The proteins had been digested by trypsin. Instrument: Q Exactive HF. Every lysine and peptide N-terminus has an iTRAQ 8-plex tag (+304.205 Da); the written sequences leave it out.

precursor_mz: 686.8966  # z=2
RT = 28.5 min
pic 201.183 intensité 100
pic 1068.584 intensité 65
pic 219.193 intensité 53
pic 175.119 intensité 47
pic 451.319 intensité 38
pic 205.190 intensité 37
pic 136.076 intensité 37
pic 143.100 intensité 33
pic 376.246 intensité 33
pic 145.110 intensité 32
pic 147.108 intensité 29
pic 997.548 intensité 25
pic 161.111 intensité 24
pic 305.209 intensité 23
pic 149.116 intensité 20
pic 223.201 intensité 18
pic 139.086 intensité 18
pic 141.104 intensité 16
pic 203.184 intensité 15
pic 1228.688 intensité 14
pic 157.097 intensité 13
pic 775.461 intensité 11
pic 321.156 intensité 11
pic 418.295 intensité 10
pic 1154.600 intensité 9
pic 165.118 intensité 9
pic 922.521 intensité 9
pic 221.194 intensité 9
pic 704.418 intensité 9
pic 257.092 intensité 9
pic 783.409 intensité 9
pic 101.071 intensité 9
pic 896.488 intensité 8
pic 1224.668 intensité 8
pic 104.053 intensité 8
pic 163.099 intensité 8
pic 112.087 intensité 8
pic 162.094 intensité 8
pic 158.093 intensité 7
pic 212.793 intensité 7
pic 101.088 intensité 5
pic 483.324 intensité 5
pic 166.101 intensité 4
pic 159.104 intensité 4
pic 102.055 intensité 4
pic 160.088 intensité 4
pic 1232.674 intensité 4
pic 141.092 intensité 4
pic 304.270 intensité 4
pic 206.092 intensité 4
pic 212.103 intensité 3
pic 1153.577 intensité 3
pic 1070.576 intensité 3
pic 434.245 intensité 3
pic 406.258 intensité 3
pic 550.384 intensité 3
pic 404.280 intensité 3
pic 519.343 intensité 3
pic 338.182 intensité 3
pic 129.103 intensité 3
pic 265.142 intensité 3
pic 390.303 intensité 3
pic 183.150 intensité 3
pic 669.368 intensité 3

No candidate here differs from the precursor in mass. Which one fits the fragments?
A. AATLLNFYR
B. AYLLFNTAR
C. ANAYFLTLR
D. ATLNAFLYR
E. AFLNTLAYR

(D)
b and y ions that find a matching peak: 4 for A, 3 for B, 3 for C, 10 for D and 4 for E.

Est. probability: 99%
Peak assignments: [(175.12, "y1"), (338.18, "y2"), (669.37, "y5"), (783.41, "y6"), (896.49, "y7"), (997.55, "y8"), (376.25, "b1"), (704.42, "b4"), (775.46, "b5"), (922.52, "b6"), (158.09, "y1-NH3"), (321.16, "y2-NH3"), (434.25, "y3-NH3"), (112.09, "immonium R-NH3"), (136.08, "immonium Y"), (305.21, "tag ion")]